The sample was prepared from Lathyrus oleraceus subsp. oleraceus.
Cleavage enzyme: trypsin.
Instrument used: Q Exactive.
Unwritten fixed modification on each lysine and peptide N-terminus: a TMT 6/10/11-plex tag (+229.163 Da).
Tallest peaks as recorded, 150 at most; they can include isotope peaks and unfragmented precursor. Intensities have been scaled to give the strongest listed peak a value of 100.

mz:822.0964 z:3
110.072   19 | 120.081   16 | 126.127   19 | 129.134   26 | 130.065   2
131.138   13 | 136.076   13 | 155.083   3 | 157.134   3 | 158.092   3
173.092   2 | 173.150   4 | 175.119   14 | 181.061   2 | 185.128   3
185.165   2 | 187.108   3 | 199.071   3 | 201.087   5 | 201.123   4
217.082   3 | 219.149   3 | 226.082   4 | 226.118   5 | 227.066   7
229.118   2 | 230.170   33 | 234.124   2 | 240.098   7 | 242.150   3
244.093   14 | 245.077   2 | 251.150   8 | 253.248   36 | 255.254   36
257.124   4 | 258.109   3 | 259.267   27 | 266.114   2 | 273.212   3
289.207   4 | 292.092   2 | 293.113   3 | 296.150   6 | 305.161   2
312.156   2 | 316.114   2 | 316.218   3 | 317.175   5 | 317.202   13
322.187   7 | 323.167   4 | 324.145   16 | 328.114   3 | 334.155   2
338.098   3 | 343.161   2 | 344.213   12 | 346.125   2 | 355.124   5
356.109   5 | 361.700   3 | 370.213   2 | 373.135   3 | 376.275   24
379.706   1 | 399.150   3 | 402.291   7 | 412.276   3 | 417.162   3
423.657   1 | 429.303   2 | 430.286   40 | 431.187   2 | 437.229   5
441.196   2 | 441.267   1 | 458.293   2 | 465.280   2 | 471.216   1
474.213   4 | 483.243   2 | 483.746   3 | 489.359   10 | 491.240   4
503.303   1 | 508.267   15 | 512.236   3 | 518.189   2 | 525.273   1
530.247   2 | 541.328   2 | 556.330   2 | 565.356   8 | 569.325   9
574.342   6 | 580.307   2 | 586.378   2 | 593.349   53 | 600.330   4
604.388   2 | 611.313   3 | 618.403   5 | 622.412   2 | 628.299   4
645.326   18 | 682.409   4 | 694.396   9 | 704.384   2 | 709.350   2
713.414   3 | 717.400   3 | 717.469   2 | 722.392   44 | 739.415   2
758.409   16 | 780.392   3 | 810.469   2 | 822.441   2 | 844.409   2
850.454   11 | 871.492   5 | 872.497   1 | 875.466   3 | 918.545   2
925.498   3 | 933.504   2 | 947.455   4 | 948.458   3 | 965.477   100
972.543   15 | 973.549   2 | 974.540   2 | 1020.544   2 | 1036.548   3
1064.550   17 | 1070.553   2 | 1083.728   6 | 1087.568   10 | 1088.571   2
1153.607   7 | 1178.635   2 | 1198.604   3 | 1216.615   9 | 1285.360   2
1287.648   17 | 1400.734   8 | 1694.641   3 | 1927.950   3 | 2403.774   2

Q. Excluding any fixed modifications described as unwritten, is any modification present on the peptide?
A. No, none.

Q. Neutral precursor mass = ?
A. 2463.267 Da, which is the difference m/z − 1.00728 multiplied by 3.

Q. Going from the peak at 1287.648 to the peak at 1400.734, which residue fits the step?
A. The spacing comes out at 113.086. That corresponds to leucine or isoleucine (L/I), residue mass 113.084.

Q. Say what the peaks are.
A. y1 +R = 175.12, y2 +F = 322.19, y3 +W = 508.27, y4 +H = 645.33, y4^2+ = 323.17, y5 +L = 758.41, y5^2+ = 379.71, y6 +I = 871.49, y7 +T = 972.54, y8 +D = 1087.57, y9 +E = 1216.62, y10 +A = 1287.65, y11 +L = 1400.73, b1 +S = 317.20, b2 +L = 430.29, b3 +Y = 593.35, b4 +E = 722.39, b5 +Q = 850.45, b6 +D = 965.48, b7 +V = 1064.55, y1-NH3 = 158.09, y2-NH3 = 305.16, y3-NH3 = 491.24, y4-NH3 = 628.30, y9-H2O = 1198.60, b2-H2O = 412.28, b4-H2O = 704.38, a1 = 289.21, a2 = 402.29, a3 = 565.36, a4 = 694.40, a7 = 1036.55, internal LA-CO = 157.13, internal AE-CO = 173.09, internal LA = 185.13, internal DT-H2O = 199.07, internal AE = 201.09, internal DT = 217.08, internal ED-H2O = 227.07, internal EQ-H2O = 240.10, internal QD = 244.09, internal ED = 245.08, internal LH = 251.15, internal EQ = 258.11, internal YE = 293.11, internal HW-CO = 296.15, internal AED = 316.11, internal HW = 324.15, internal EDT-H2O = 328.11, internal WF = 334.16, internal QDV = 343.16, internal EDT = 346.13, internal EQD-H2O = 355.12, internal EQD = 373.14, internal AEDT = 417.16, internal LHW = 437.23, internal TILH = 465.28, internal HWF = 471.22, imm H = 110.07, imm F = 120.08, imm Y = 136.08, tag ion = 230.17, reporter ion = 126.13, reporter ion = 129.13, reporter ion = 131.14, y6 isotope = 872.50, y7 isotope = 973.55, y8 isotope = 1088.57

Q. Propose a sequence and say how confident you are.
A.
#1 SLYEQDVLAEDTILHWFR - secure

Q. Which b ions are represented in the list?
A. b1, b2, b3, b4, b5, b6 and b7.

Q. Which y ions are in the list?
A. y1, y2, y3, y4, y5, y6, y7, y8, y9, y10 and y11.

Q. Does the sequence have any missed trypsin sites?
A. Missed sites: 0.